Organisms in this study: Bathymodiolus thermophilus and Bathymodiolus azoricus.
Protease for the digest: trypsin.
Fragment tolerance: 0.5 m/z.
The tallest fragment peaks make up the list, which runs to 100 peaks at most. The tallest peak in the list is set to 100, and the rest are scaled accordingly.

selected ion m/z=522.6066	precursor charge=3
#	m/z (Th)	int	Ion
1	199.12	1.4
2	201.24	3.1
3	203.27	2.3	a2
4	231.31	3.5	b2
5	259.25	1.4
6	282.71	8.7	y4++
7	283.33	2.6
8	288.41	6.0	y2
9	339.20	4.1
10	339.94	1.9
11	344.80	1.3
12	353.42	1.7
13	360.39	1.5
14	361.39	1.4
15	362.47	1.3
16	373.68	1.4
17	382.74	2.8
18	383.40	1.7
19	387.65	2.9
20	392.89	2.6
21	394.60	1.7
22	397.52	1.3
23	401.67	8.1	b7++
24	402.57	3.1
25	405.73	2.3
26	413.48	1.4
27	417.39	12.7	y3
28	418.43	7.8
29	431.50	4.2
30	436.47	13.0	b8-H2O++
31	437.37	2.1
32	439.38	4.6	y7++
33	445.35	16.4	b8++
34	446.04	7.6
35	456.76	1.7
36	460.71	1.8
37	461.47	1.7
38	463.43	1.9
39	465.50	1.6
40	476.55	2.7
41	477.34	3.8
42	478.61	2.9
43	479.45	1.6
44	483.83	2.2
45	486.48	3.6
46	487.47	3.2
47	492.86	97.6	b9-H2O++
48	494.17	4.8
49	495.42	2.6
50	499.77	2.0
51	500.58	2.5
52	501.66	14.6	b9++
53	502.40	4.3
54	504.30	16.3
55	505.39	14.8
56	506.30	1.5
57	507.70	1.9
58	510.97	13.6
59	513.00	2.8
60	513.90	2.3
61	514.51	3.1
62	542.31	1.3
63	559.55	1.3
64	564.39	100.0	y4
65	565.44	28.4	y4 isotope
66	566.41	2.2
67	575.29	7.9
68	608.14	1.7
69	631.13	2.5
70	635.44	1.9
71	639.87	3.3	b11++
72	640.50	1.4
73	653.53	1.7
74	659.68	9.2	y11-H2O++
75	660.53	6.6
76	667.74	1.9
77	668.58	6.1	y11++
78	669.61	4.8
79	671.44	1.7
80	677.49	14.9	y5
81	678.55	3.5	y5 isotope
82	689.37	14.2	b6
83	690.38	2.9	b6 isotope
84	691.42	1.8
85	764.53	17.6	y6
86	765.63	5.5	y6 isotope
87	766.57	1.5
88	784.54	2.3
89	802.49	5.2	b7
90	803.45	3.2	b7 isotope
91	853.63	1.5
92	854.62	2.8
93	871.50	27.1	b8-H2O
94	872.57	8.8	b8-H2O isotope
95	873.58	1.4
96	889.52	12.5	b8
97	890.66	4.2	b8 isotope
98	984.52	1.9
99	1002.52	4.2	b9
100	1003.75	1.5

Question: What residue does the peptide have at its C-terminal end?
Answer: Arginine [R].

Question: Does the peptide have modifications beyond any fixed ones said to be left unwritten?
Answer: No, nothing to report.

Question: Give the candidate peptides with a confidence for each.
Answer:
1) TESIEELSIFELR - firm, 99%